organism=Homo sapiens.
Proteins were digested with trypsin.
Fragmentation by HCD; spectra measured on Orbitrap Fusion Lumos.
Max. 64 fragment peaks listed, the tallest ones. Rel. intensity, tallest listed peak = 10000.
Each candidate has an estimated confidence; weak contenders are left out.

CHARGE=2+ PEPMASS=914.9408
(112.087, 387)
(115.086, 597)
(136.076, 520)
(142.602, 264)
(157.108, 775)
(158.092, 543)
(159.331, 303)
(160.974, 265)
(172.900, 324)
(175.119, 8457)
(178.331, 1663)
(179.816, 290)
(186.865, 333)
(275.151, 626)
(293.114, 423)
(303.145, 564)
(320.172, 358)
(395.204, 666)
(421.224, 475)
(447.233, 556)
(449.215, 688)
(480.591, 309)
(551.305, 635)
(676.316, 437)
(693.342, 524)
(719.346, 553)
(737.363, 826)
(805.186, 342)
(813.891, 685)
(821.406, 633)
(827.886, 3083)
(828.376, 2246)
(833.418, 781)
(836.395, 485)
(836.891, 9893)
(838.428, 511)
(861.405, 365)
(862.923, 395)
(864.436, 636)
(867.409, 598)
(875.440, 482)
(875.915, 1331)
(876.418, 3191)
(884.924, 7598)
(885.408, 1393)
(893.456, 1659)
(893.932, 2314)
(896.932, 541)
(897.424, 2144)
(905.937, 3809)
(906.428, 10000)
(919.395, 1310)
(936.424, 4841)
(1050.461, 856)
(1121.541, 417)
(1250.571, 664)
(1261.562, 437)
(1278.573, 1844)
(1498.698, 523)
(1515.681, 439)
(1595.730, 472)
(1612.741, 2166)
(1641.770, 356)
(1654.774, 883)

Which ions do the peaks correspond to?
m/z 175.119: y1 +R
m/z 551.305: y4 +GYR
m/z 893.456: y7 +NVE
m/z 447.233: y7++
m/z 836.891: y13++
m/z 320.172: b2 +RY
m/z 449.215: b3 +E
m/z 693.342: b5 +ML
m/z 821.406: b6 +Q
m/z 936.424: b7 +D
m/z 1050.461: b8 +N
m/z 1278.573: b10 +VE
m/z 1654.774: b13 +GYR
m/z 827.886: b13++
m/z 157.108: y1-H2O
m/z 158.092: y1-NH3
m/z 875.440: y7-H2O
m/z 828.376: y13-NH3++
m/z 303.145: b2-NH3
m/z 676.316: b5-NH3
m/z 919.395: b7-NH3
m/z 1261.562: b10-NH3
m/z 421.224: a3
m/z 905.937: precursor-H2O++
m/z 906.428: precursor-NH3++
m/z 293.114: int. YE
m/z 112.087: imm R-NH3
m/z 136.076: imm Y

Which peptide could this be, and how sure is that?
RYEMLQDNVEGYRR
Chance of being right: 0.99